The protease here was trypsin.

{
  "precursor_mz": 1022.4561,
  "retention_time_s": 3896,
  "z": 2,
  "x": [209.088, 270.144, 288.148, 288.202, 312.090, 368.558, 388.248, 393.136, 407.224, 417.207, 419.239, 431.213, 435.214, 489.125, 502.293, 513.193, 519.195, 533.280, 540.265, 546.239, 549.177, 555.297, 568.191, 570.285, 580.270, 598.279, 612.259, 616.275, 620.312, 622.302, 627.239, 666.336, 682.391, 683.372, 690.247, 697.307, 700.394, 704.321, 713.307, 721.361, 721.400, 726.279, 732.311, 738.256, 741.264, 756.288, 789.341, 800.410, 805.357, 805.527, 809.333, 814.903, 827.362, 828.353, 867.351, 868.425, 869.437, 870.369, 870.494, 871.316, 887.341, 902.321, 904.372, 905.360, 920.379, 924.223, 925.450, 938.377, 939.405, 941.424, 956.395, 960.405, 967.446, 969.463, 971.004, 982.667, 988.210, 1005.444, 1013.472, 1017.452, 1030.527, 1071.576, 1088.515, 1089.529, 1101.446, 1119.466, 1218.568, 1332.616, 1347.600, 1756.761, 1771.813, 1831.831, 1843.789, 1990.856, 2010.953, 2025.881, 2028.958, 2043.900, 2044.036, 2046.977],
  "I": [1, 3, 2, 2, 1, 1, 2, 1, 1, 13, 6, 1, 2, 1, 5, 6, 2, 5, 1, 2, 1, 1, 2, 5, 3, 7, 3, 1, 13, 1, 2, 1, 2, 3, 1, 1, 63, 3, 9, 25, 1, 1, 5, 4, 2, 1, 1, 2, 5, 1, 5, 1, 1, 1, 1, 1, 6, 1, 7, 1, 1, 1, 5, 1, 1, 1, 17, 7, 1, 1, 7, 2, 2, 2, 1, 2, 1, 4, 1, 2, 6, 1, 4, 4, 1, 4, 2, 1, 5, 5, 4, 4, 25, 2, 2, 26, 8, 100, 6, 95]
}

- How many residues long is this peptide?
  It contains 17 residues.

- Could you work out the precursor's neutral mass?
  The expression (m/z − 1.00728) × 2 evaluates to 2042.898 Da.

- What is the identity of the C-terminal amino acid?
  Arginine, R.

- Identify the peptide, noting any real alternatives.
  TVSFYDNEYGFTSNMIR - 99%

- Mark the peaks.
  288.20 = y2 +IR | 419.24 = y3 +M | 533.28 = y4 +N | 620.31 = y5 +S | 721.36 = y6 +T | 868.43 = y7 +F | 925.45 = y8 +G | 1088.52 = y9 +Y | 805.36 = y13²⁺ | 1756.76 = y14 +F | 1843.79 = y15 +S | 288.15 = b3 +TVS | 435.21 = b4 +F | 598.28 = b5 +Y | 713.31 = b6 +D | 827.36 = b7 +N | 956.40 = b8 +E | 1119.47 = b9 +Y | 870.37 = y14-NH3²⁺ | 270.14 = b3-H2O | 417.21 = b4-H2O | 580.27 = b5-H2O | 809.33 = b7-H2O | 938.38 = b8-H2O | 1101.45 = b9-H2O | 407.22 = a4 | 570.29 = a5 | 1013.47 = prec-H2O²⁺ | 2043.90 = prec | 393.14 = YDN internal | 513.19 = SFYD internal

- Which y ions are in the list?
  y2, y3, y4, y5, y6, y7, y8, y9, y13, y14 and y15.

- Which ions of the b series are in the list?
  b3, b4, b5, b6, b7, b8 and b9.